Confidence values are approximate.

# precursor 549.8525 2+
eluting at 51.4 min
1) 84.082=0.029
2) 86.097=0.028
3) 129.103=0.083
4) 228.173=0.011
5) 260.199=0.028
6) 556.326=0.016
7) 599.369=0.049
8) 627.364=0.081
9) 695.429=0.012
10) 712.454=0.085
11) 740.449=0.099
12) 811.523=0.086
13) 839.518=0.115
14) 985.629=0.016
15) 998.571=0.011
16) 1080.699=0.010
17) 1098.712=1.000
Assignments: 84.082 is immonium K-NH3 | 86.097 is immonium L/I | 260.199 is y2 | 556.326 is b6 | 599.369 is a7 | 627.364 is b7 | 712.454 is a8 | 740.449 is b8 | 811.523 is a9 | 839.518 is b9 | 1098.712 is p
Candidate sequences: {"RLAAGSAIVKL": "90%"}
Error: -1.5 ppm | Matched intensity: 92% | Backbone bonds with an ion: 4 of 10 | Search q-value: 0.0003 | Observed mass: 1097.690 Da

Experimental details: Species of origin: Homo sapiens. Digestion protocol: none (no protease). Instrument used: Orbitrap Fusion.